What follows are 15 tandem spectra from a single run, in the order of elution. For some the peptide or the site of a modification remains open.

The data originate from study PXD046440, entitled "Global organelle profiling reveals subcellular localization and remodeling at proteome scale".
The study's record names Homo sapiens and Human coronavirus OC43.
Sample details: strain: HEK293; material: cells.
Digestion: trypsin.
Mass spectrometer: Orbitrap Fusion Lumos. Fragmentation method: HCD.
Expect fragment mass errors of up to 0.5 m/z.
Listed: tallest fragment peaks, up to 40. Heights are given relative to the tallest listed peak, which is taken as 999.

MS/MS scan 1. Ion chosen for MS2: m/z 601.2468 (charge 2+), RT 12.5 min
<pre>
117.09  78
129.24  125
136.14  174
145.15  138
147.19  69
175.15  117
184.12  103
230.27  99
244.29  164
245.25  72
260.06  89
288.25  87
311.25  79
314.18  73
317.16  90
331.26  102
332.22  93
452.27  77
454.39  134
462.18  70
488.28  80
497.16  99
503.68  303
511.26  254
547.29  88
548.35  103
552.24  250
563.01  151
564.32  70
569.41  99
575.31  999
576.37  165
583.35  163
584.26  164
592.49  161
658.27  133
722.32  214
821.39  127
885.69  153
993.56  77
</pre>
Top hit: GSGDYM(ox)PM(ox)SPK [very high]
Mods: oxidation on M6 and oxidation on M8
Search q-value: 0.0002
Fragment annotation: 117.09 = a2, 129.24 = y1-H2O, 136.14 = imm Y, 145.15 = b2, 147.19 = y1, 184.12 = b3-H2O, 244.29 = y2, 288.25 = y5(2+), 314.18 = y3-NH3, 317.16 = b4, 331.26 = y3, 452.27 = a5, 462.18 = b5-H2O, 575.31 = y5, 576.37 = y5 iso1, 592.49 = precursor-H2O(2+), 722.32 = y6, 885.69 = y7

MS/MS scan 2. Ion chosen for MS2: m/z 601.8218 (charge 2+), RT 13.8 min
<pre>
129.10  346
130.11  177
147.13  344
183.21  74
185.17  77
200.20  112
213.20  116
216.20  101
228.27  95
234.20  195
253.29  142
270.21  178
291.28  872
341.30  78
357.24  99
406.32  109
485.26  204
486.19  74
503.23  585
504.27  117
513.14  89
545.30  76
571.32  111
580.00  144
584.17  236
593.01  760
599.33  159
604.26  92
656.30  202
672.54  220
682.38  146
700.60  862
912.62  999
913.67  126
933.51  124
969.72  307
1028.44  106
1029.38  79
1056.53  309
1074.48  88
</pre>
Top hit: LRESLTPDGSK [very high]
Mods: none
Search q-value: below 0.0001
Fragment annotation: 129.10 = y1-H2O, 147.13 = y1, 216.20 = y2-H2O, 234.20 = y2, 253.29 = b2-NH3, 270.21 = b2, 291.28 = y3, 406.32 = y4, 485.26 = y5-H2O or b9(2+), 503.23 = y5, 504.27 = y5 iso1, 545.30 = y10(2+), 593.01 = precursor-H2O(2+), 599.33 = b5, 604.26 = y6, 672.54 = a6, 682.38 = b6-H2O, 700.60 = b6, 912.62 = b8, 913.67 = b8 iso1, 933.51 = y9, 969.72 = b9, 1056.53 = b10

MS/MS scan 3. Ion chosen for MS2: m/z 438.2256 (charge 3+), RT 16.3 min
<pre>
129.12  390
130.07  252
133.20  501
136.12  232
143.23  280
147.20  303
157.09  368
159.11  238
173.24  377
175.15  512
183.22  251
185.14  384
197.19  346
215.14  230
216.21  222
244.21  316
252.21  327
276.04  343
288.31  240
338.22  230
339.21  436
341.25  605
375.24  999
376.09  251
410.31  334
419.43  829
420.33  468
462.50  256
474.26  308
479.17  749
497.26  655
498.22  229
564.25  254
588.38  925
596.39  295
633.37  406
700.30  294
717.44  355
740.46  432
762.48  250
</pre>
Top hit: HNSASVENVSLR [very high]
Mods: none
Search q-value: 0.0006
Fragment annotation: 175.15 = y1, 252.21 = b2, 288.31 = y2, 339.21 = b3, 375.24 = y3, 376.09 = y3 iso1, 410.31 = b4, 474.26 = y4, 497.26 = b5, 498.22 = b5 iso1, 588.38 = y5, 596.39 = b6, 717.44 = y6

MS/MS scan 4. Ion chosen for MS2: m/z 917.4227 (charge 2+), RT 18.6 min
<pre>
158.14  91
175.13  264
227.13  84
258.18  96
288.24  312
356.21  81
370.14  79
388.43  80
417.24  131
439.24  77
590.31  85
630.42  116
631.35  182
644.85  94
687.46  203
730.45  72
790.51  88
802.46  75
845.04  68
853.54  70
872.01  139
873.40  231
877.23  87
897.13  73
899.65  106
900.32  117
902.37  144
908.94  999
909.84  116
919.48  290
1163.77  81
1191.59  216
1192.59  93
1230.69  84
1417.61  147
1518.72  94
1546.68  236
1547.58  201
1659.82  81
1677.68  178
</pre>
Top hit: RSSLC(cam)GEEQGSPEELR [very high]
Mods: carbamidomethylation on C5
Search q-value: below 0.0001
Fragment annotation: 158.14 = y1-NH3, 175.13 = y1, 227.13 = b2-NH3, 288.24 = y2, 417.24 = y3, 644.85 = b12(2+), 730.45 = y6, 790.51 = b7, 902.37 = b8-NH3, 919.48 = b8, 1191.59 = b11, 1192.59 = b11 iso1, 1230.69 = y11, 1417.61 = b13, 1518.72 = a14, 1546.68 = b14, 1547.58 = b14 iso1, 1659.82 = b15, 1677.68 = y15

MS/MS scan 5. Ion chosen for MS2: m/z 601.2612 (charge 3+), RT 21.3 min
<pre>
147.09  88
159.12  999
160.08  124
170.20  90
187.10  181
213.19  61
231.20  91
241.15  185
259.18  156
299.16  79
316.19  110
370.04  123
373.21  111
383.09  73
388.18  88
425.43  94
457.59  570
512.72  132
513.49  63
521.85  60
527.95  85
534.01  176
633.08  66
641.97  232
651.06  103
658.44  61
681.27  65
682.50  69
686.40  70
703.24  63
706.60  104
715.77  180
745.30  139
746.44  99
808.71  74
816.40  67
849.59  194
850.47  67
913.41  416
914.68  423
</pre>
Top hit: DAWEEEEPASQM(ox)HVK [very high]
Mods: oxidation on M12
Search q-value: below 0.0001
Fragment annotation: 147.09 = y1, 159.12 = imm W, 187.10 = b2, 316.19 = b5(2+), 373.21 = b3 or y6(2+), 383.09 = y3, 457.59 = y8(2+), 512.72 = y9-H2O(2+), 521.85 = y9(2+), 641.97 = y11-H2O(2+), 651.06 = y11(2+), 658.44 = y5, 715.77 = y12(2+), 745.30 = y6, 816.40 = y7, 913.41 = y8

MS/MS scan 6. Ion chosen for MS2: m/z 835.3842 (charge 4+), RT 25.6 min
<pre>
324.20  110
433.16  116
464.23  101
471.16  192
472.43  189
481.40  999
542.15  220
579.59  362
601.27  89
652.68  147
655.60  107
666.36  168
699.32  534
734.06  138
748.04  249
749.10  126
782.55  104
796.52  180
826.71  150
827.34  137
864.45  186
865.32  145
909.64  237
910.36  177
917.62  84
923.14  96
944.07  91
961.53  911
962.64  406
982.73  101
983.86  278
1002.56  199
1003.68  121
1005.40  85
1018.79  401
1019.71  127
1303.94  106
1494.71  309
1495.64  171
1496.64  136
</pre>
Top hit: YYHSPTNTVHMYPPEM(ox)APSSAPPSTPPTHK [high]
Mods: oxidation on M16
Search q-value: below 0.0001
Fragment annotation: 464.23 = b3, 481.40 = y9(2+), 579.59 = y5, 652.68 = y13(2+), 666.36 = b11(2+), 748.04 = b12(2+), 796.52 = b13(2+), 864.45 = y8, 909.64 = b15(2+), 923.14 = y18(2+), 961.53 = y9, 962.64 = y9 iso1, 1018.79 = b17(2+), 1303.94 = y13, 1494.71 = b12, 1495.64 = b12 iso1

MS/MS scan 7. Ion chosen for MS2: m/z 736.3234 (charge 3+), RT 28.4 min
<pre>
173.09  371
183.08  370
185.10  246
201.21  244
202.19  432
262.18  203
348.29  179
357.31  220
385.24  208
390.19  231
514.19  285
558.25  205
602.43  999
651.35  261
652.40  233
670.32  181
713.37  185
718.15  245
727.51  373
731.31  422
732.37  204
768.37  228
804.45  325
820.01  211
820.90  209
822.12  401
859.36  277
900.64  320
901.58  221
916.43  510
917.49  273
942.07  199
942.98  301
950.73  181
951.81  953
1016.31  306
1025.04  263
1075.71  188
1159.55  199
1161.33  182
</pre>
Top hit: QTDETC(cam)SLLDQGQEPDQSR [high]
Mods: carbamidomethylation on C6
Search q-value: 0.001
Fragment annotation: 173.09 = b3(2+), 202.19 = a2, 262.18 = y2, 390.19 = y3, 514.19 = y9-NH3(2+) or y9-H2O(2+), 558.25 = b5-NH3, 602.43 = y5, 713.37 = y6-H2O, 718.15 = b6-NH3, 731.31 = y6, 732.37 = y6 iso1, 859.36 = y7, 900.64 = b16-H2O(2+), 916.43 = y8, 917.49 = y8 iso1, 1159.55 = y10

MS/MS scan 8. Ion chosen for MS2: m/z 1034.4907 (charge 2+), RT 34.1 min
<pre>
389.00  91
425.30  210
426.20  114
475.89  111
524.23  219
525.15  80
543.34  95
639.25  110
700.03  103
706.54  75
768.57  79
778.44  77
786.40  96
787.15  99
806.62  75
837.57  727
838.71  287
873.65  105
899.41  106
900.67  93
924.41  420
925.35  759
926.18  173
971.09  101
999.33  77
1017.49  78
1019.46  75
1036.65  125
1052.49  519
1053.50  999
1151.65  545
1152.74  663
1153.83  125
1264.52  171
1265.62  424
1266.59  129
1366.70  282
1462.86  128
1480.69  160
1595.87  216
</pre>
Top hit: LSSGEDNTLVQSPTDVYSR [high]
Mods: none
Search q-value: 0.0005
Fragment annotation: 425.30 = y3, 524.23 = y4, 525.15 = y4 iso1, 639.25 = y5, 786.40 = b8-H2O, 787.15 = b8-NH3, 837.57 = y7, 838.71 = y7 iso1, 899.41 = b9-H2O, 924.41 = y8, 999.33 = b10-NH3, 1052.49 = y9, 1151.65 = y10, 1264.52 = y11

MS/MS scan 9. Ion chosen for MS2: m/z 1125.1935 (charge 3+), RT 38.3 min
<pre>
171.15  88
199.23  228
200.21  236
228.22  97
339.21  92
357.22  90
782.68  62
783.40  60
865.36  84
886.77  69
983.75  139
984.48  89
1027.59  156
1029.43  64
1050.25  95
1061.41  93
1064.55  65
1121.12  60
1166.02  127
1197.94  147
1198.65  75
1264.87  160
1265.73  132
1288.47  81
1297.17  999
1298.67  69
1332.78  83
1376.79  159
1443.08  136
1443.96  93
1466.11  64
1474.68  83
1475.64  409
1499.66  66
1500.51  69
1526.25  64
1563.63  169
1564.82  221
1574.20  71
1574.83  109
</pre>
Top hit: NLPTPTSAPTPGLAQGVHAPSTC(cam)SYM(ox)EATASSR [low]
Fragment annotation: 200.21 = a2, 228.22 = b2, 886.77 = y16(2+), 983.75 = y29(3+), 1197.94 = y23(2+), 1474.68 = y29(2+), 1563.63 = y14, 1564.82 = y31-H2O(2+), 1574.20 = y31(2+)

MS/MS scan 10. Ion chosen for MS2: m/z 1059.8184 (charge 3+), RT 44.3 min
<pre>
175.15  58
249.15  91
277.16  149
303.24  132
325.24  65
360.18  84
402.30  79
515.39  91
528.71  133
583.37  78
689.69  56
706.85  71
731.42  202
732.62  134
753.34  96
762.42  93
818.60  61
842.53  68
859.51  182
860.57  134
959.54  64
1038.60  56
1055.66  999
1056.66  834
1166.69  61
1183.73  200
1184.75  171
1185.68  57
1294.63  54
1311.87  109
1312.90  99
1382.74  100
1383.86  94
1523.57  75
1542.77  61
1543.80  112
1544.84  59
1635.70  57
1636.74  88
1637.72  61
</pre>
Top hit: FEFQPHMGDM(ox)ASQLC(cam)AQQPVQSELVQR [low]; or FEFQPHM(ox)GDMASQLC(cam)AQQPVQSELVQR [low]
Fragment annotation for the first candidate: 175.15 = y1, 249.15 = a2, 277.16 = b2, 303.24 = y2, 325.24 = b5(2+), 402.30 = y3, 515.39 = y4, 528.71 = y9(2+), 731.42 = y6, 818.60 = b14(2+), 842.53 = y7-NH3, 859.51 = y7, 1038.60 = y9-NH3, 1055.66 = y9, 1056.66 = y9 iso1, 1166.69 = y10-NH3, 1183.73 = y10, 1184.75 = y10 iso1, 1294.63 = y11-NH3, 1311.87 = y11, 1312.90 = y11 iso1, 1382.74 = y12, 1383.86 = y12 iso1, 1542.77 = y13, 1635.70 = b14

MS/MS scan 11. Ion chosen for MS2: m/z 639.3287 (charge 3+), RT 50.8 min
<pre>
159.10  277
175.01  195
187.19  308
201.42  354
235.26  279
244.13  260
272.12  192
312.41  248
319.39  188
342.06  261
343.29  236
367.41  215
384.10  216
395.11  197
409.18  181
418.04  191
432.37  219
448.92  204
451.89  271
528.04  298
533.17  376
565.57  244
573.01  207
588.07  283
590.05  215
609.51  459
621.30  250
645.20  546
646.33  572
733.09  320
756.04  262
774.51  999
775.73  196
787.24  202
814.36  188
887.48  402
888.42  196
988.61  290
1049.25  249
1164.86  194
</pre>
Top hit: LNC(cam)EQPSVTLQLMNIR [very high]
Mods: carbamidomethylation on C3
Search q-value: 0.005
Fragment annotation: 175.01 = y1, 533.17 = y4, 588.07 = y10(2+), 645.20 = b5, 646.33 = y5, 756.04 = y13-H2O(2+), 774.51 = y6, 887.48 = y7, 888.42 = y7 iso1, 988.61 = y8

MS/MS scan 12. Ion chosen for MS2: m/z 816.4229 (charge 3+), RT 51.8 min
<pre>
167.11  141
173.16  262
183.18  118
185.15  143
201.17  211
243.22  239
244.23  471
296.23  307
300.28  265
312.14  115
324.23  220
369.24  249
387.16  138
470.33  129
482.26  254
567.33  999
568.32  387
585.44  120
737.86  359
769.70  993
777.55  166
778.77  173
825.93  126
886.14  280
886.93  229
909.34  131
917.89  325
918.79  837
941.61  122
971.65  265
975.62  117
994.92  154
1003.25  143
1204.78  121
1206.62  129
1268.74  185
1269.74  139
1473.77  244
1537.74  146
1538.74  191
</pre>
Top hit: LSLEGLPSLPSM(ox)HEYPLPPEPK [high]
Mods: oxidation on M12
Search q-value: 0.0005
Fragment annotation: 173.16 = a2, 183.18 = b2-H2O, 201.17 = b2, 244.23 = y2, 296.23 = b3-H2O, 470.33 = y4, 482.26 = b5-H2O, 567.33 = y5, 568.32 = y5 iso1, 585.44 = a6, 769.70 = y13(2+), 777.55 = y7, 778.77 = y21(3+), 825.93 = y14(2+), 917.89 = y16(2+), 1003.25 = y18(2+), 1206.62 = y10, 1537.74 = y13

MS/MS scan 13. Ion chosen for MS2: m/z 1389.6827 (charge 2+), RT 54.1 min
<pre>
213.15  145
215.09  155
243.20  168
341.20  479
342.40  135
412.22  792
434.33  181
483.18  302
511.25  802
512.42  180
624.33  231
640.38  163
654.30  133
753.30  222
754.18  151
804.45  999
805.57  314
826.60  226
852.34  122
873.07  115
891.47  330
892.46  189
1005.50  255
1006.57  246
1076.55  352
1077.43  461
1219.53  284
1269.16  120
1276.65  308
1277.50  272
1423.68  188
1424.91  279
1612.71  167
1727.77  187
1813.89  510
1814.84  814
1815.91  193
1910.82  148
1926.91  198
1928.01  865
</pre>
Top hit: ELVPDQAVISDSTFSLANSPGSESVTK [high]
Mods: none
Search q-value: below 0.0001
Fragment annotation: 215.09 = a2, 243.20 = b2, 434.33 = y4, 654.30 = a6, 753.30 = b7, 804.45 = y8, 805.57 = y8 iso1, 852.34 = b8, 891.47 = y9, 892.46 = y9 iso1, 1005.50 = y10, 1076.55 = y11, 1219.53 = y24(2+), 1276.65 = y13, 1277.50 = y13 iso1, 1423.68 = y14, 1813.89 = y18, 1926.91 = y19

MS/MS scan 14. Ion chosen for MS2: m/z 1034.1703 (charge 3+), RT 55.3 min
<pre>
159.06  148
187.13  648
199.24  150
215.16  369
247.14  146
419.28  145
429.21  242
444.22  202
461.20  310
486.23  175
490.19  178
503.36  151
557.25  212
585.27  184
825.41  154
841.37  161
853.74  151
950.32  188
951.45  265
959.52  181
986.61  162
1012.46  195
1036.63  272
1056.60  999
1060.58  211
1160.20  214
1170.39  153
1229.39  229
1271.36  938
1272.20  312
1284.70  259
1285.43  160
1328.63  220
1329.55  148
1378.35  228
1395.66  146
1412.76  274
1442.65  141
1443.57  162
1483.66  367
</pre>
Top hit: TLMDVPTVGDVRQDNLEIDEIEDENIK [high]
Mods: none
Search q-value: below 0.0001
Fragment annotation: 187.13 = a2, 215.16 = b2, 461.20 = b4, 486.23 = y4-NH3, 503.36 = y4, 1036.63 = y17(2+), 1056.60 = b19(2+), 1271.36 = y22(2+), 1284.70 = b12, 1328.63 = y11-H2O, 1329.55 = y11-H2O iso1, 1378.35 = y24(2+), 1412.76 = b13, 1442.65 = y12-NH3, 1443.57 = y25(2+)

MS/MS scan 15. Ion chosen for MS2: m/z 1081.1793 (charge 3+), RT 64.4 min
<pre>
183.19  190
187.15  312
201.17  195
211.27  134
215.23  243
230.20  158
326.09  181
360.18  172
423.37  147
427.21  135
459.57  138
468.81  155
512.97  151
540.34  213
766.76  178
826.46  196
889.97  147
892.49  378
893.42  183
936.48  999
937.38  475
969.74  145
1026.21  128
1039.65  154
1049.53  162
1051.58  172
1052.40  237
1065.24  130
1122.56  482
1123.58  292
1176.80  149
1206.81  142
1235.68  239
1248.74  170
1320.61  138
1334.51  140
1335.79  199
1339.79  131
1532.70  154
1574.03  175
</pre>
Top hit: IDPLTLDGLHM(ox)LNDPDMVLADPATEDTFR [low]; or IDPLTLDGLHMLNDPDM(ox)VLADPATEDTFR [low]
Fragment annotation for the first candidate: 201.17 = a2, 326.09 = b3, 423.37 = y3, 468.81 = y8(2+), 540.34 = b5, 936.48 = y8, 937.38 = y8 iso1, 1051.58 = y9, 1122.56 = y10, 1123.58 = y10 iso1, 1235.68 = y11, 1335.79 = b12